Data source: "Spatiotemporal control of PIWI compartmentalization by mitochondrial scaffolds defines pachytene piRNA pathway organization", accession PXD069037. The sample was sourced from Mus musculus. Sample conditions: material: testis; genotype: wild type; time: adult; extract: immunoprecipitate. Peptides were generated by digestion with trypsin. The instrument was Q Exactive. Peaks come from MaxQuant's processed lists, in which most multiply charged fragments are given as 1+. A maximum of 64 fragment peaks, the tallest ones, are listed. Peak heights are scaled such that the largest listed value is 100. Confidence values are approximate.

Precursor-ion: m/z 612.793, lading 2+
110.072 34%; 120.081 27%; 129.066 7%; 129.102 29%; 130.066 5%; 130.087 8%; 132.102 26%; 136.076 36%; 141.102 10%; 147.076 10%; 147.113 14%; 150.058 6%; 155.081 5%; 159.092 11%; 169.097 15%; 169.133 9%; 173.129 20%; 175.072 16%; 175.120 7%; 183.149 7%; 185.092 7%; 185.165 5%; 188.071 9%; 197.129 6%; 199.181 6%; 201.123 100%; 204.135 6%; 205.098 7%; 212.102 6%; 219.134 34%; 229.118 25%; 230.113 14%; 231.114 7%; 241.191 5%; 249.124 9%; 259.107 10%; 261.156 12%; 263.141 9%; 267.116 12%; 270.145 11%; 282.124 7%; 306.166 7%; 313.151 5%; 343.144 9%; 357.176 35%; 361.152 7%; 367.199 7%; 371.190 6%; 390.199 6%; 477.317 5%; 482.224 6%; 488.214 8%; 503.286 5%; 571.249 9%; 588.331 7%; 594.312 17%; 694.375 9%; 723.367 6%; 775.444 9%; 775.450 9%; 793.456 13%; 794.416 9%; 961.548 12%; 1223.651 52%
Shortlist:
  DIQMTQTTSSL, 99%
Modified residues: none; Formula: C49H85N13O21S; Calculated monoisotopic mass: 1223.5704 Da; Measured neutral mass: 1223.571 Da; Termini: one end was not made by the enzyme; Residues whose order the peaks leave open: D1-I2, T5-T8
Peak labels:
201.123	a2
357.176	b3
219.134	y2
132.102	y1
229.118	b2
343.144	internal QMT-H2O
571.249	b5-H2O
488.214	b4
306.166	y3
361.152	internal QMT